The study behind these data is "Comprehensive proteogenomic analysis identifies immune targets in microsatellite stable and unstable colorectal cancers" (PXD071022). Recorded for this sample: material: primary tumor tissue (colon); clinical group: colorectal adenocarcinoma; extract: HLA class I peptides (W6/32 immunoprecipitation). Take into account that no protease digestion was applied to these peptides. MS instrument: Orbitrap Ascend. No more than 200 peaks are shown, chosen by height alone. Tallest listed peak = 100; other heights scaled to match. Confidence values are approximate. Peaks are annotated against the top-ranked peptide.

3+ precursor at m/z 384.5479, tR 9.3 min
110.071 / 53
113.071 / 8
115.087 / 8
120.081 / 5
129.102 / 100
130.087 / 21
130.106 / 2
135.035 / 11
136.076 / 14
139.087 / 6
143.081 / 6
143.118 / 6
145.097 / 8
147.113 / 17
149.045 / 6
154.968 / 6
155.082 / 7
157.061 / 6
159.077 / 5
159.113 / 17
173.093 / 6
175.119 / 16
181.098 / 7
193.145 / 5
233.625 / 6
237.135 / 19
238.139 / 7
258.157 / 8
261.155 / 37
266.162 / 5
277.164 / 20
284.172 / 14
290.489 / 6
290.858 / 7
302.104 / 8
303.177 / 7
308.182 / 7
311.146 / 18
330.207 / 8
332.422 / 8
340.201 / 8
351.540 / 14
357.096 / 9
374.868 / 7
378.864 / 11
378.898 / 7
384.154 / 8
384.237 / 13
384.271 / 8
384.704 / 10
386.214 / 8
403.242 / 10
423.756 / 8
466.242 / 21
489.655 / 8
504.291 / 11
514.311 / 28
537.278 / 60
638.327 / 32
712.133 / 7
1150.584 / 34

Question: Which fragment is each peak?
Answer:
| m/z | ion |
|---|---|
| 175.12 | y1 |
| 303.18 | y2 |
| 466.24 | y3 |
| 233.63 | y3++ |
| 537.28 | y4 |
| 638.33 | y5 |
| 258.16 | b2 |
| 386.21 | b3 |
| 514.31 | b4 |
| 308.18 | b5++ |
| 136.08 | immonium Y |

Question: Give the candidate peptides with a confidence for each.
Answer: RTQKTAYQR [confident]

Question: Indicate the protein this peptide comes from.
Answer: Eukaryotic translation initiation factor 3 subunit D (EIF3D, O15371), residues 87 to 95.

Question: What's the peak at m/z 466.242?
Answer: The identity of the m/z 466.242 peak is y3: the last 3 residues (YQR), charge 1+.

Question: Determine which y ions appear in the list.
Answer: y1, y2, y3, y4 and y5.

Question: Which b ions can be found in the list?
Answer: b2, b3, b4 and b5.